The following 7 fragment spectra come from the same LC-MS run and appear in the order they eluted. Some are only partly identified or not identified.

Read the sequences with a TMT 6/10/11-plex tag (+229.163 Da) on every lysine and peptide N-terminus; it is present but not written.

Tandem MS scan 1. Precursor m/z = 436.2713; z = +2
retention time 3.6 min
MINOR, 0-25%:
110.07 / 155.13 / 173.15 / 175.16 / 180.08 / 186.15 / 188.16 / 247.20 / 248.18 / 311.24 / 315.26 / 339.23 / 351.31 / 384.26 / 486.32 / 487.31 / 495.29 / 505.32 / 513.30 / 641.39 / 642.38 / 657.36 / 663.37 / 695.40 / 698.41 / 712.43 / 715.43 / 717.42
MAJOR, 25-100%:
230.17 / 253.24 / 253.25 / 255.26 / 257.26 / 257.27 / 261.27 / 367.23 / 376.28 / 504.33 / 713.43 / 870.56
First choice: no peptide assigned

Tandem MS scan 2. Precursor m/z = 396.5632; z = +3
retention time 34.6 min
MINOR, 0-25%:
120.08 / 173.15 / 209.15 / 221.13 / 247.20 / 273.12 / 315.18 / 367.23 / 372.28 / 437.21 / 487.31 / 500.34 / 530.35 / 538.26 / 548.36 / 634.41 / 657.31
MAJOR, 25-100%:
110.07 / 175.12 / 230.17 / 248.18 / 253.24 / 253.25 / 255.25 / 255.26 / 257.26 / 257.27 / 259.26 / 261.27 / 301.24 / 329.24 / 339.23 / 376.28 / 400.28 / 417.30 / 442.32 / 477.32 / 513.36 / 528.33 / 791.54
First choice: VLAHTFDR (confidence 90%)
Annotation: 175.12: y1; 437.21: y3; 538.26: y4; 329.24: b1; 442.32: b2; 513.36: b3; 273.12: y2-NH3; 657.31: y5-H2O; 367.23: b5-H2O++; 301.24: a1; 110.07: imm. H; 120.08: imm. F; 230.17: tag ion

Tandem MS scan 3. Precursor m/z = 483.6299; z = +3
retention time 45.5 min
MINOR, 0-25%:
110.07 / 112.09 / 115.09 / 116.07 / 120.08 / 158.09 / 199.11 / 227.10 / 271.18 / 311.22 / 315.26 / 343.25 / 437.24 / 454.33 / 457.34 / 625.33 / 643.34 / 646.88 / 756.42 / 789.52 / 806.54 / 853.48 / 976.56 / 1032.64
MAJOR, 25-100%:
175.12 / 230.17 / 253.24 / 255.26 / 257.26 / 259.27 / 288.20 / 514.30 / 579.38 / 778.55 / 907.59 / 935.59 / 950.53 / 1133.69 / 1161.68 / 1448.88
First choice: LRDYSIAIIR (confidence 50%); else another sequence or form (confidence 50%)
Annotation: 175.12: y1; 288.20: y2; 950.53: y8; 343.25: b1; 1161.68: b8; 158.09: y1-NH3; 271.18: y2-NH3; 315.26: a1; 1133.69: a8; 1448.88: prec; 112.09: imm. R-NH3; 230.17: tag ion

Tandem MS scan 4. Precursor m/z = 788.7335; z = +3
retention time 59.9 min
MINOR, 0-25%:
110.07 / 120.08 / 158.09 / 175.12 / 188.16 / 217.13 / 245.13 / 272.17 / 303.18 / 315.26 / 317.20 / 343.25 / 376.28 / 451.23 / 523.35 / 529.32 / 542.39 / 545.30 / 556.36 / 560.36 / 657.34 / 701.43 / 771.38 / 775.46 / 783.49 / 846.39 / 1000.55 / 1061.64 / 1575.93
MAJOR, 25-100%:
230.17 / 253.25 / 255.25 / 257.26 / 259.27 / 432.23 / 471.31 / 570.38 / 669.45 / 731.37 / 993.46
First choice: not identified

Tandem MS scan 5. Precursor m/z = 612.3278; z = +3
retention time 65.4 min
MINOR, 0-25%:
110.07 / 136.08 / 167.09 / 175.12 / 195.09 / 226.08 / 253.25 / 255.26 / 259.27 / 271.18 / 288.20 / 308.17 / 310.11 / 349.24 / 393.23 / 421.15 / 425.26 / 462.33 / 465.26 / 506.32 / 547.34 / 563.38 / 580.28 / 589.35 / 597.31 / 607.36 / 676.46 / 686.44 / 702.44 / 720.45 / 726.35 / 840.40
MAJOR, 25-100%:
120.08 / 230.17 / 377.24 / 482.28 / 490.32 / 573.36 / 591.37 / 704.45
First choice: FLGAQDTLYDHLGR (confidence 85%); else another sequence or form (confidence 15%)
Annotation: 175.12: y1; 482.28: y4; 597.31: y5; 377.24: b1; 490.32: b2; 547.34: b3; 465.26: y4-NH3; 580.28: y5-NH3; 349.24: a1; 462.33: a2; 308.17: int(HLG); 110.07: imm. H; 120.08: imm. F; 136.08: imm. Y; 230.17: tag ion

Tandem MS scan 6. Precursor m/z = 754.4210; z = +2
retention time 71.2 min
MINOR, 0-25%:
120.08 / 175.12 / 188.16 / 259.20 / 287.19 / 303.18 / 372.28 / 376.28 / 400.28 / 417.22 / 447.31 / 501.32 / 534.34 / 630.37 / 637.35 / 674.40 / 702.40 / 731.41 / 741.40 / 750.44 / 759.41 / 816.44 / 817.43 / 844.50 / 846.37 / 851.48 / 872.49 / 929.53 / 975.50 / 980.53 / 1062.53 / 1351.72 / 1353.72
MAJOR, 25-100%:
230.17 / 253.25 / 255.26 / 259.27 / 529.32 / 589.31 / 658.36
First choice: unassigned

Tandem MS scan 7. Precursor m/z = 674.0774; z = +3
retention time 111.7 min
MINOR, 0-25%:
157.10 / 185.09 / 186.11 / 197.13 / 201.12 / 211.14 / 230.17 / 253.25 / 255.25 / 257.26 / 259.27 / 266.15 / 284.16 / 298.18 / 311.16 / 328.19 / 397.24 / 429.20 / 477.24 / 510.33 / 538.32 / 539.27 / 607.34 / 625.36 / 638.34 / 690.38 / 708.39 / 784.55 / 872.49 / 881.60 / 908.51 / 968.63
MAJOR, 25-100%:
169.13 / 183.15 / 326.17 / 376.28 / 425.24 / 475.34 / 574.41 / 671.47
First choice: unidentified

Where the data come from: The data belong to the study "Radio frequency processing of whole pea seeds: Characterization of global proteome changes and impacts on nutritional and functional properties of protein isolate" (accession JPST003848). The biological material was derived from Lathyrus oleraceus subsp. oleraceus. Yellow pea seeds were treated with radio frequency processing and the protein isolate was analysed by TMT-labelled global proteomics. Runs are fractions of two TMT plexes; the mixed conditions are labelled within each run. Recorded for this sample: material: seed protein isolate. Proteins were subjected to digestion with trypsin. Instrument | Q Exactive.